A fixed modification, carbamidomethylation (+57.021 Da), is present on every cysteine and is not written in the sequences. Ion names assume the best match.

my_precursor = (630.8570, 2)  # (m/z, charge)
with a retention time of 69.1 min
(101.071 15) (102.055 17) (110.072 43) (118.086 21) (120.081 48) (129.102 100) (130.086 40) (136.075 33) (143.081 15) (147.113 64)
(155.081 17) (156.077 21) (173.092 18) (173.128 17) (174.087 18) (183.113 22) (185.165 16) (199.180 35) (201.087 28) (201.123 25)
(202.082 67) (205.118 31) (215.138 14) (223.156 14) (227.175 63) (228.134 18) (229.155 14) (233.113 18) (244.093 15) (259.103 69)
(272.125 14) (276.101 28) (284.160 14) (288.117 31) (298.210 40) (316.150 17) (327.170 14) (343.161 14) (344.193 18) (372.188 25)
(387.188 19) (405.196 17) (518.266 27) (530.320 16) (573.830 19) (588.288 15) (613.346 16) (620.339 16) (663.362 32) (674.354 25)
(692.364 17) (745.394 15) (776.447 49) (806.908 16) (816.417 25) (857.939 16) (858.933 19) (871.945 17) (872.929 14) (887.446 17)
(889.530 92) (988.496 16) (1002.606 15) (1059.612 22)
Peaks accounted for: 147.113 is y1 +K, 663.362 is y5, 776.447 is y6 +I, 889.530 is y7 +I, 1002.606 is y8 +I, 530.320 is y9(2+) +G, 573.830 is y10(2+) +S, 202.082 is b2 +NS, 259.103 is b3 +G, 372.188 is b4 +I, 129.102 is y1-H2O, 130.086 is y1-NH3, 174.087 is a2, 344.193 is a4
Shortlist: {"NSGIIILRSCK": 0.99}
Modifications: only the fixed ones
Chemical formula: C53H97N17O16S
Monoisotopic mass: 1259.7020 Da
Precursor mass error: -2.0 ppm
Share of listed intensity explained: 37%
Neutral mass: 1259.699 Da

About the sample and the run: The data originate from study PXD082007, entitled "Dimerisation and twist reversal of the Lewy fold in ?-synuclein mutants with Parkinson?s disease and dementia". The sample analysed here came from Homo sapiens. The peptides result from digestion with trypsin. Ion dissociation was performed by HCD.